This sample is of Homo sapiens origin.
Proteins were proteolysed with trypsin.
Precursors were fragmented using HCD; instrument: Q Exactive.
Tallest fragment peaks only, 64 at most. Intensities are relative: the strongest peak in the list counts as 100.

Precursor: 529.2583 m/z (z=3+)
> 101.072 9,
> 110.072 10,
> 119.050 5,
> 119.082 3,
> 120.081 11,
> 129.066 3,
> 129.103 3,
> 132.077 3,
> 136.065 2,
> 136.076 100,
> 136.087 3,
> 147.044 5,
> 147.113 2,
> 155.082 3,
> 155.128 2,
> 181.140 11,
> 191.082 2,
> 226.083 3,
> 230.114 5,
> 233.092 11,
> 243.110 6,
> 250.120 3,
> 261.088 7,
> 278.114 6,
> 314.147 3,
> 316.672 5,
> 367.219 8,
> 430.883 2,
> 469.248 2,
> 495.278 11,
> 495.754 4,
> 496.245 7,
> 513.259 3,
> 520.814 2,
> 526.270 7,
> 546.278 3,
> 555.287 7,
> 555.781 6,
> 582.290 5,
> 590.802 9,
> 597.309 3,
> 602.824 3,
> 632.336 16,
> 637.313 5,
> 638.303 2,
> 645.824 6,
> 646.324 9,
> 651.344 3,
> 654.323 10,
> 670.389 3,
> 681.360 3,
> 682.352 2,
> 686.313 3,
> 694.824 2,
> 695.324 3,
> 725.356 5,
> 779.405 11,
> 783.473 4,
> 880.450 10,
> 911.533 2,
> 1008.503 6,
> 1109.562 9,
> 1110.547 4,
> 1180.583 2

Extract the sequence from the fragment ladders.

A precursor at m/z 529.2583 with charge 3+ means a neutral mass of 1584.753 Da.

y ladder from the C-terminus, baseline water + proton = 19.018:
y1 181.140: +162.122 = R(+6.02)
y2 367.219: +186.079 = W
y3 495.278: +128.059 = Q
y4 632.336: +137.058 = H
y5 779.405: +147.069 = F
y6 880.450: +101.045 = T
y7 1008.503: +128.053 = Q
y8 1109.562: +101.059 = T
Delta mass, final y ion to intact peptide (MH+): 476.20 = an unread stretch

From these steps alone: (476.20 Da)TQTFHQWR[Label:13C(6)].

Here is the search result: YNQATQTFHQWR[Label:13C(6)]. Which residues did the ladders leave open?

- YNQA: calculated 476.202, observed 476.20
Total: 1584.753 Da calculated, 1584.753 Da from the precursor.

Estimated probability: 99%
Ion assignments: 101.072 immonium Q; 110.072 immonium H; 120.081 immonium F; 136.076 immonium Y; 181.140 y1; 230.114 internal-TQ; 243.110 internal-NQ; 250.120 a2; 261.088 b2-NH3; 278.114 b2; 314.147 internal-NQA; 316.672 y4^2+; 367.219 y2; 495.278 y3; 495.754 y7-H2O^2+; 496.245 y7-NH3^2+; 546.278 y8-H2O^2+; 555.287 y8^2+; 582.290 y9-NH3^2+; 590.802 y9^2+; 632.336 y4; 645.824 y10-H2O^2+; 646.324 y10-NH3^2+; 779.405 y5; 880.450 y6; 1008.503 y7; 1109.562 y8